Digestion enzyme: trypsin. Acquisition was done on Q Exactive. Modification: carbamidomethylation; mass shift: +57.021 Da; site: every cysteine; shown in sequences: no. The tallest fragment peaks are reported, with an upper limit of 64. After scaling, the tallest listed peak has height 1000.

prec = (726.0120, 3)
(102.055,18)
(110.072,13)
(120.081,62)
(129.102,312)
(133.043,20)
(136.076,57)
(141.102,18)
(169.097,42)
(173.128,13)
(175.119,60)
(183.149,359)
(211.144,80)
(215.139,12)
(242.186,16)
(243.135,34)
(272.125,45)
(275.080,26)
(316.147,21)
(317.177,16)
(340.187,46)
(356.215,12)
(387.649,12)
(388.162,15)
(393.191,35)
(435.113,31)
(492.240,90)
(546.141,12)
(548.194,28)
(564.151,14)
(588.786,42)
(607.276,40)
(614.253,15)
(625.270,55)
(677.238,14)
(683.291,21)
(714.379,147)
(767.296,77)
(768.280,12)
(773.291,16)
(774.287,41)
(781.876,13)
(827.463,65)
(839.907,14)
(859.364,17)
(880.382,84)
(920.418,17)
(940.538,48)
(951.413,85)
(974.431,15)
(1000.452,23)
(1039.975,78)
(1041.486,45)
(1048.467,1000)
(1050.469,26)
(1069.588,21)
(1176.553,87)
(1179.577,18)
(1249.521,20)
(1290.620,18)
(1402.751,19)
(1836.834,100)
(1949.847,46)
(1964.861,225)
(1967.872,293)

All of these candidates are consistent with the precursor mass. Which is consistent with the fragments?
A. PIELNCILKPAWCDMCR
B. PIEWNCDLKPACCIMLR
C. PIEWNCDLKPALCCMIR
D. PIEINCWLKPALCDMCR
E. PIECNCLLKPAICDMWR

Pick E, PIECNCLLKPAICDMWR. Matched b and y fragment ions: 5 for A, 5 for B, 5 for C, 5 for D and 18 for E.

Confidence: confident
Fragment matches: {"102.055": "Imm-E", "133.043": "Imm-C(cam)", "141.102": "internal PA-CO", "169.097": "internal PA", "175.119": "y1", "183.149": "a2", "211.144": "b2", "215.139": "internal IE-CO", "242.186": "internal LK", "243.135": "internal IE", "275.080": "internal CN", "340.187": "b3", "388.162": "internal NCL", "435.113": "internal CNC", "492.240": "y3", "548.194": "internal CNCL", "564.151": "internal ECNC", "588.786": "y9^2", "607.276": "y4", "614.253": "b5", "767.296": "y5", "774.287": "b6", "781.876": "y12^2", "880.382": "y6", "951.413": "y7", "974.431": "y15-H2O^2", "1000.452": "b8", "1039.975": "y16^2", "1048.467": "y8", "1176.553": "y9", "1402.751": "y11", "1836.834": "y14"}